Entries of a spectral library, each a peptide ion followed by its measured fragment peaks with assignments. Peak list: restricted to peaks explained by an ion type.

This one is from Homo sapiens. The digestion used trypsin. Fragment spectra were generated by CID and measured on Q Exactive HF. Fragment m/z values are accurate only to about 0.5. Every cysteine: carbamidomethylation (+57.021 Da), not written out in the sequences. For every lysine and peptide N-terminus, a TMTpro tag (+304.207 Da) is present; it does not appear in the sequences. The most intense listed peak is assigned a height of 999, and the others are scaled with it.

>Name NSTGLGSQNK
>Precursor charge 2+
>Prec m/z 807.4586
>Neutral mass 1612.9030
            ProductMz    relative abundance                   Ion
=================================================================
               419.29                   182                    b1
               434.26                   164                y1-NH3
               451.36                   461                    y1
               506.37                    95                    b2
               565.36                   198                    y2
               579.38                   251                    a3
               607.35                   153                    b3
               608.32                    72            b3 isotope
               664.39                   124                    b4
               693.42                   139                    y3
               749.40                   108                    a5
               777.42                   343                    b5
               778.40                    73            b5 isotope
               780.42                   198                    y4
               798.77                   999       precursor-H2O²⁺
               834.52                   118                    b6
               837.49                   381                    y5
               838.44                    78            y5 isotope
               921.44                    93                    b7
               950.56                    91                    y6
              1007.55                   346                    y7
              1049.56                   117                    b8
              1108.60                   163                    y8
              1163.59                   358                    b9
              1164.59                   176            b9 isotope
              1195.62                   206                    y9
//
How sure: confident

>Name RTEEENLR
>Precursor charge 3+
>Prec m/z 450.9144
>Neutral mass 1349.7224
            ProductMz    relative abundance                   Ion
=================================================================
               158.12                    72                y1-NH3
               175.10                   198                    y1
               288.21                    78                    y2
               346.14                   227                  b3²⁺
               385.16                    81                y3-NH3
               402.21                   374                    y3
               410.83                   218                  b4²⁺
               445.01                   424       precursor-H2O³⁺
               461.32                   100                    b1
               475.34                   362                  b5²⁺
               531.29                   375                    y4
               532.42                   999                  b6²⁺
               545.32                   119                b2-NH3
               588.65                   619                  b7²⁺
               660.33                   360                    y5
               661.29                   117            y5 isotope
               789.36                    81                    y6
               890.42                    69                    y7
//
How sure: confident

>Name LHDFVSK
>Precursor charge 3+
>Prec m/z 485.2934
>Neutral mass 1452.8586
            ProductMz    relative abundance                   Ion
=================================================================
               335.77                   607                  b3²⁺
               409.26                   868                  b4²⁺
               418.35                    66                    b1
               419.54                    26            b1 isotope
               450.05                    88      y5²⁺ or b5-H2O²⁺
               451.28                   194                    y1
               452.23                    54            y1 isotope
               458.85                   845                  b5²⁺
               479.29                    94       precursor-H2O³⁺
               502.31                    88                  b6²⁺
               538.32                   999                    y2
               539.32                   194            y2 isotope
               555.33                    85                    b2
               637.40                   332                    y3
               638.46                    66            y3 isotope
               670.38                    60                    b3
               784.46                    71                    y4
               785.45                    22            y4 isotope
               899.51                    23                    y5
//
How sure: confident

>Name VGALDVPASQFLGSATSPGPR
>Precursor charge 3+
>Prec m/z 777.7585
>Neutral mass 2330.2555
            ProductMz    relative abundance                   Ion
=================================================================
               404.26                    62                    b1
               426.29                   579                    y4
               427.20                    76            y4 isotope
               513.32                   460                    y5
               514.24                    69            y5 isotope
               614.34                   208                    y6
               615.32                    31            y6 isotope
               621.87                    36                 b10²⁺
               685.41                   134                    y7
               695.34                   330                 b11²⁺
               736.95                   105                 y15²⁺
               752.06                   266                 b12²⁺
               760.44                   228                    b5
               761.45                    34            b5 isotope
               772.33                    48                    y8
               811.34                    79                y9-H2O
               815.02                    69             b14-H2O²⁺
               824.04                    70                 b14²⁺
               829.40                   181                    y9
               830.34                    46            y9 isotope
               841.44                    40                b6-H2O
               850.59                   323             b15-H2O²⁺
               859.52                   599           b6 or b15²⁺
               900.92                    88    y18²⁺ or b16-H2O²⁺
               910.09                   457                 b16²⁺
               924.49                    46               y10-H2O
               942.50                    94                   y10
               944.68                   999             b17-H2O²⁺
               953.71                   117                 b17²⁺
              1027.59                    36                    b8
              1089.53                    34                   y11
              1242.70                    29                   b10
//
How sure: confident